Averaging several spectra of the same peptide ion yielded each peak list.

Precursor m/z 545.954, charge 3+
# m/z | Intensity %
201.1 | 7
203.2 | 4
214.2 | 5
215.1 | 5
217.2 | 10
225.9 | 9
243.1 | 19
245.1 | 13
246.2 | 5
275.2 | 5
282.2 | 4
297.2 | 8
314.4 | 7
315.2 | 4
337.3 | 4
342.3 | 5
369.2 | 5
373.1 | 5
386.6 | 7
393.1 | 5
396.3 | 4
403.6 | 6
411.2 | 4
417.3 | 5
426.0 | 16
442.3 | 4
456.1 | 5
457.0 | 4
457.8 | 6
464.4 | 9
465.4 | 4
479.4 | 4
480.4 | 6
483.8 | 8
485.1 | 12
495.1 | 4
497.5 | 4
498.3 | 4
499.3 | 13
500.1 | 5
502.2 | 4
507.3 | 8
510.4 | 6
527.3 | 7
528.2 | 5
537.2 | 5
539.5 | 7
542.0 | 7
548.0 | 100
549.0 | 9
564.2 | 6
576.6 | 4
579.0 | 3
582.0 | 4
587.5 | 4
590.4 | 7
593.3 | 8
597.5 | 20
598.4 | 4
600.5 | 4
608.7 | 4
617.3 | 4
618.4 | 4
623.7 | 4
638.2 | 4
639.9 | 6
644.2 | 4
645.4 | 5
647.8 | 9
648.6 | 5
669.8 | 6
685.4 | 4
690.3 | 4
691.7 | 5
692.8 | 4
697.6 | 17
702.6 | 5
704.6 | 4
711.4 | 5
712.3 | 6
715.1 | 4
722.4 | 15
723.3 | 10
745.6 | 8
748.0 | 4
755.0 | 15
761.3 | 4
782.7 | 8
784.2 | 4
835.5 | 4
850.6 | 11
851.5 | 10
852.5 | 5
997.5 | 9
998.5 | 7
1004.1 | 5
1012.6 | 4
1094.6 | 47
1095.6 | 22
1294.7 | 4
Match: GANVTVPFKEEAFAR (99%)
Matched intensity: 42%
Interpreted peaks:
mz,ion
464.4,y4+
593.3,y5+
722.4,y6+
850.6,y7+
426.0,y7++
997.5,y8+
499.3,y8++
1094.6,y9+
548.0,y9++
597.5,y10++
1294.7,y11+
647.8,y11++
697.6,y12++
243.1,b3+
342.3,b4+
998.5,y8+ M+1
1095.6,y9+ M+1

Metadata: Organism(s): Escherichia coli. Spectra were acquired by HCD fragmentation. Fragment m/z values are accurate only to about 0.5.